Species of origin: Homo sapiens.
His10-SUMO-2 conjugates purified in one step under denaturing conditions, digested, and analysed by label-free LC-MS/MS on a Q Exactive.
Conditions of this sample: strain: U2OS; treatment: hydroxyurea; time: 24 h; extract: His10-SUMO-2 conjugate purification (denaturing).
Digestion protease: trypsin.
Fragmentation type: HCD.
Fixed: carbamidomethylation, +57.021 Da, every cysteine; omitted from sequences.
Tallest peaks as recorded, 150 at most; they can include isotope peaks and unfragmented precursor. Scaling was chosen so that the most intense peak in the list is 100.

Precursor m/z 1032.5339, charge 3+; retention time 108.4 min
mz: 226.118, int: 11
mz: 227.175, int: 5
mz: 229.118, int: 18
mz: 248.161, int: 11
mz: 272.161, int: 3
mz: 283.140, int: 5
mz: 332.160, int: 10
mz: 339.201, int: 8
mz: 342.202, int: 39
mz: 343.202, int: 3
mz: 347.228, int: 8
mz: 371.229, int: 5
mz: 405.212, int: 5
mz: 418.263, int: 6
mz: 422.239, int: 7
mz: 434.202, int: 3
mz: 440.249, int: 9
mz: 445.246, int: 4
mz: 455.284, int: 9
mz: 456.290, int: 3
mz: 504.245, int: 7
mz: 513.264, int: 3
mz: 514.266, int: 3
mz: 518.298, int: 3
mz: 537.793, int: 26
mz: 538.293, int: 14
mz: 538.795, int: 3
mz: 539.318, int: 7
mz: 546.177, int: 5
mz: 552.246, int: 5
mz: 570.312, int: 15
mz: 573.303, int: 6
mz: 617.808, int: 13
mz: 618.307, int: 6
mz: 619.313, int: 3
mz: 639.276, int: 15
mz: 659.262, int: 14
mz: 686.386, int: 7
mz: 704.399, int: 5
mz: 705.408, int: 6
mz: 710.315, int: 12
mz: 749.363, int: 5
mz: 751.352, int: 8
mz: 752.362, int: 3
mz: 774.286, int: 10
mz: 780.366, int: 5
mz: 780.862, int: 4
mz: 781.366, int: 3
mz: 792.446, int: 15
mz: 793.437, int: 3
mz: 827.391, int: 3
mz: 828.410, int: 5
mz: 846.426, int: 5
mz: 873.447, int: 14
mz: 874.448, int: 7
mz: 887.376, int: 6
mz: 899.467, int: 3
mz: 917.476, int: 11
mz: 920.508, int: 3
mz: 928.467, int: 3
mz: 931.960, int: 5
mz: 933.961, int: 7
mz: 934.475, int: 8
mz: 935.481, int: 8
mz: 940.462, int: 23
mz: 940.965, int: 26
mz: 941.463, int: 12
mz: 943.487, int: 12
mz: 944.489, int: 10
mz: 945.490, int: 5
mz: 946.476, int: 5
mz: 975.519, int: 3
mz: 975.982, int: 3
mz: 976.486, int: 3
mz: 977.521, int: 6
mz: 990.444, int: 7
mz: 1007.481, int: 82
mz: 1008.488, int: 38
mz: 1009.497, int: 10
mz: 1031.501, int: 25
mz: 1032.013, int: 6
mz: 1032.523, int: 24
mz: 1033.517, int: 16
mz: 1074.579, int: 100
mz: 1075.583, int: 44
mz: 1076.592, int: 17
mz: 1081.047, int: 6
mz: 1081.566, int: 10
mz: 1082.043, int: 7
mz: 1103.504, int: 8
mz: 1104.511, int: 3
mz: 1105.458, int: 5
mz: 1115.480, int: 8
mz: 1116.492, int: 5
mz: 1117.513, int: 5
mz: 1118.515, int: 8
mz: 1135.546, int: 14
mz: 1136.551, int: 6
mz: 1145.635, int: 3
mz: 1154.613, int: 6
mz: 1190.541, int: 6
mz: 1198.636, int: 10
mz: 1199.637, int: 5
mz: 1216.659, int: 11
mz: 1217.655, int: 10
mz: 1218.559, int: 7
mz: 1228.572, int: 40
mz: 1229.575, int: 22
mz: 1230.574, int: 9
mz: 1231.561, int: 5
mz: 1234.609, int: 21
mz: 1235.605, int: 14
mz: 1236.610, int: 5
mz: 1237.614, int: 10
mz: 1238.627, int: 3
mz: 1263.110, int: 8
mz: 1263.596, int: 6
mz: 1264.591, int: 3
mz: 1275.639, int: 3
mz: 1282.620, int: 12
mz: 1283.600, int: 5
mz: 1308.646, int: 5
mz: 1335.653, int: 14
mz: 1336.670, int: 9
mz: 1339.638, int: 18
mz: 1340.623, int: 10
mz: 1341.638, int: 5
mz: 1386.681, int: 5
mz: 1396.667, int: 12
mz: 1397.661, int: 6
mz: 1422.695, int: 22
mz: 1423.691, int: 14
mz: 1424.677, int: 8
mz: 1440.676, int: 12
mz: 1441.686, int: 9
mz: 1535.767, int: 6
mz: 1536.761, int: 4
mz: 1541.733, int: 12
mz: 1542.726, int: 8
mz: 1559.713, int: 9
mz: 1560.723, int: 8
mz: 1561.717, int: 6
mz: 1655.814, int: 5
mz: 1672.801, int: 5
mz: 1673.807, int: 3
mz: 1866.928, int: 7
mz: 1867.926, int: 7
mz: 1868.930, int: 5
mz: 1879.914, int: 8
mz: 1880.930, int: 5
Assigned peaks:
y5+: 552.25
y6+ +S: 639.28
y7+ +A: 710.32
y10+ +PSL: 1007.48
y10++: 504.25
y11+ +Q: 1135.55
y12+ +F: 1282.62
y13+ +G: 1339.64
y14+ +T: 1440.68
y15+ +T: 1541.73
y18+ +PQL: 1879.91
y18++: 940.46
y19++ +A: 975.98
y21++ +PL: 1081.05
b3+ +ISA: 272.16
b4+ +V: 371.23
b5+ +F: 518.30
b7+ +SV: 704.40
b10+ +SGS: 935.48
b12+ +PL: 1145.64
b13+ +A: 1216.66
y10-CH4SO+: 943.49
y10-NH3+: 990.44
y11-H2O+: 1117.51
y11-NH3+: 1118.52
y13-CH4SO+: 1275.64
y18-NH3++: 931.96
y25-NH3++: 1237.61
b7-H2O+: 686.39
b10-H2O+: 917.48
b13-H2O+: 1198.64
p+++: 1032.52
internal PQL: 339.20
internal SAVF: 405.21
internal TGFQ: 434.20
internal PQLT: 440.25
y18++ isotope: 940.97
y18++ 2nd isotope: 941.46
y10-CH4SO+ isotope: 944.49
y10-CH4SO+ 2nd isotope: 945.49
y19++ isotope: 976.49
y10+ isotope: 1008.49
y10+ 2nd isotope: 1009.50
y11+ isotope: 1136.55
b13-H2O+ isotope: 1199.64
b13+ isotope: 1217.66
y14+ isotope: 1441.69
y15+ isotope: 1542.73
y18+ isotope: 1880.93
Leading candidate: ISAVFSVSGSPLAPQLTTGFQPSLASSGM(+15.99)NK - 99%
Modified residues: oxidation on M29
Precursor error: +5.0 ppm
Share of listed intensity explained: 36%
From protein: Zinc finger MYM-type protein 4 (ZMYM4, Q5VZL5)
Protein positions: 297-327
Protein's organism: Homo sapiens
Stretches of unproven order: I1-A3, S6-V7, S8-S10, P11-L12, P14-L16, P22-L24, S27-K31